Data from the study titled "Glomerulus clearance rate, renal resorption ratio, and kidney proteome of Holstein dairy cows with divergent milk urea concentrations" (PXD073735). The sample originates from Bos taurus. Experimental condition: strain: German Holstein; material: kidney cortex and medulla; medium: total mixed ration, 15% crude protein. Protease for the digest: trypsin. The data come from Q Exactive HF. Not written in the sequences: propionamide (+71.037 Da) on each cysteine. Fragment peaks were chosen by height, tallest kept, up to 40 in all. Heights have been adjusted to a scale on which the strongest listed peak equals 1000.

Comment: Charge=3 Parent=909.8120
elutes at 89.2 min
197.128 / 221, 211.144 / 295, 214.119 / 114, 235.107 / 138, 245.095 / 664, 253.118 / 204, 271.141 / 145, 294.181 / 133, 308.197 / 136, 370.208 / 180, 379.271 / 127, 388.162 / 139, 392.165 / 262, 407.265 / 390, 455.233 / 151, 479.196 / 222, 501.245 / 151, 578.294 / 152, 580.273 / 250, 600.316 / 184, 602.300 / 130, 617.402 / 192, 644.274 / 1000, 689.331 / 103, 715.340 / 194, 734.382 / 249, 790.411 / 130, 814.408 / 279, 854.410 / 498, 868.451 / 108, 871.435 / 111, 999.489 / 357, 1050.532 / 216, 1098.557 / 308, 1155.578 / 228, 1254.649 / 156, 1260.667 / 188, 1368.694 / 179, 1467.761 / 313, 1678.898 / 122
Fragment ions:
253.118,y(2)
644.274,y(5)
854.410,y(7)
1050.532,y(9)
1260.667,y(11)
388.162,b(3)
501.245,b(4)
600.316,b(5)
715.340,b(6)
814.408,b(7)
871.435,b(8)
999.489,b(9)
1098.557,b(10)
1155.578,b(11)
578.294,b(11)^2+
1254.649,b(12)
1368.694,b(13)
1467.761,b(14)
734.382,b(14)^2+
235.107,y(2)-18
580.273,y(5)-64
790.411,y(7)-64
197.128,internal VP
211.144,internal PI
214.119,internal VN
245.095,internal PM(+15.99)
271.141,internal GVN
294.181,internal PVP
308.197,internal PIP
370.208,internal VGVN
392.165,internal PM(+15.99)F
407.265,internal VPIP
455.233,internal PLPM(+15.99)
479.196,internal PM(+15.99)FS
602.300,internal PLPM(+15.99)F
617.402,internal PIPVPL
689.331,internal PLPM(+15.99)FS
Peptide call: YSHLVDVGQVGVNVPIPVPLPM(+15.99)FSF
Match confidence: 95%
Other contenders: YSHLVDVGQVGVNVPIPVPLP(+15.99)MFSF (prob. 5%)
Modified residues: oxidation on M22; Formula: C129H195N29O34S; Explained intensity: 96%; Cleavages seen: 16 of 24; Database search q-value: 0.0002; Observed mass: 2726.414 Da